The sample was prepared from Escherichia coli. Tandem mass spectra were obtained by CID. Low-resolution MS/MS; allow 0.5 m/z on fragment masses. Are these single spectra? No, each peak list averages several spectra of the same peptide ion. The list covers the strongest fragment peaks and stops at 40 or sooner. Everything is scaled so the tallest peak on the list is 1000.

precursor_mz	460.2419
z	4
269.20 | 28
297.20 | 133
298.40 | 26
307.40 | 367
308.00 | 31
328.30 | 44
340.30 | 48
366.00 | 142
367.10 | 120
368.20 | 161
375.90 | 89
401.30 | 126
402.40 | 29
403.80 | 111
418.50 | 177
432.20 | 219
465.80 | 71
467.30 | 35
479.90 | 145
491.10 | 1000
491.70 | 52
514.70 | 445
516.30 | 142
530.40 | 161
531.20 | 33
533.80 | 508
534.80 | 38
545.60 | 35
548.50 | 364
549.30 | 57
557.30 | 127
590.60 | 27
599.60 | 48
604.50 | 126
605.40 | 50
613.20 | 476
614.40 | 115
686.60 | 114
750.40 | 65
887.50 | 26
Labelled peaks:
- y12 3+, 491.10
- y14 3+, 533.80
- b12 2+ or y5, 613.20
- y13 3+, 514.70
- y5 2+, 307.40
- y9 2+, 548.50
- b9-NH3 2+ or b9-H2O 2+, 432.20
- b5, 368.20
- y8 2+, 479.90
- y9 3+, 366.00
- y4, 516.30
- b4, 297.20
- y15 3+, 557.30
- y3, 401.30
- y11 2+, 686.60
- y6 2+, 375.90
- y6, 750.40
- y3 iso1, 402.40
- y7, 887.50
Top candidate: Q[Gln->pyro-Glu]GAGAVYLHAHHPDILR (confidence 0.99)
Modified residues: cyclisation to pyroglutamate on Q1 | Elemental formula: C83H124N26O22 | Theoretical neutral mass: 1836.9383 Da | Backbone bonds with an ion: 12 of 16 | Source protein: Ribonucleoside-diphosphate reductase 2 subunit alpha (nrdE, P39452) | Location: 252-268 | Order not shown by the fragments: Q1-G2, Y7-L8, I15-R17